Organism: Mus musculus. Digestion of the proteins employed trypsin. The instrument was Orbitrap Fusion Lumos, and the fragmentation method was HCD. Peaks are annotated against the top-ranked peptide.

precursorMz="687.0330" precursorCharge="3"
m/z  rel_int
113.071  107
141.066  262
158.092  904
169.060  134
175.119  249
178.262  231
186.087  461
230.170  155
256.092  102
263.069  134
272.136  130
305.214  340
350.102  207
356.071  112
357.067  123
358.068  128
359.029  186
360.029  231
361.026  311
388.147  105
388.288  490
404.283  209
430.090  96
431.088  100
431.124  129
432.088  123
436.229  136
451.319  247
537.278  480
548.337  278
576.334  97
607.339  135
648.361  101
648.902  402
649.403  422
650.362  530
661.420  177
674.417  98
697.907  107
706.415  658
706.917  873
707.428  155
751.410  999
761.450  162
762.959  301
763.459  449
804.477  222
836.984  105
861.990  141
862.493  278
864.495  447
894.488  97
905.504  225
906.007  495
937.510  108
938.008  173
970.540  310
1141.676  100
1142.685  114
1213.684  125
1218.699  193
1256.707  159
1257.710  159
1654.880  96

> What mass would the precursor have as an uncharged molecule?
Subtract 1.00728 from the m/z and multiply the result by 3: 2058.077 Da.

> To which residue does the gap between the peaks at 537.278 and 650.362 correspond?
The spacing comes out at 113.084. That corresponds to leucine or isoleucine (L/I), residue mass 113.084.

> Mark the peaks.
175.119 (y1), 436.229 (y3), 537.278 (y4), 650.362 (y5), 751.410 (y6), 864.495 (y7), 648.902 (y8++), 706.415 (y9++), 762.959 (y10++), 937.510 (y13++), 186.087 (b2), 388.147 (b4), 272.136 (y2-NH3), 697.907 (y9-NH3++), 905.504 (y13-CH4SO++), 169.060 (b2-NH3), 256.092 (b3-NH3), 158.092 (a2), 350.102 (SDM(+15.99) internal), 661.420 (IDK(+304.21) internal), 305.214 (intact tag), 649.403 (y8++ isotope), 706.917 (y9++ isotope), 763.459 (y10++ isotope), 938.008 (y13++ isotope)

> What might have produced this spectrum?
NASDM(+15.99)IDK(+304.21)LTLTFNR [99%]

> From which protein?
ATP synthase F(1) complex subunit gamma, mitochondrial (Atp5f1c, Q91VR2), residues 263 to 277.

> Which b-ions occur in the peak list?
b2 and b4.

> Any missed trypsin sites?
Yes: after K8 (1 in all).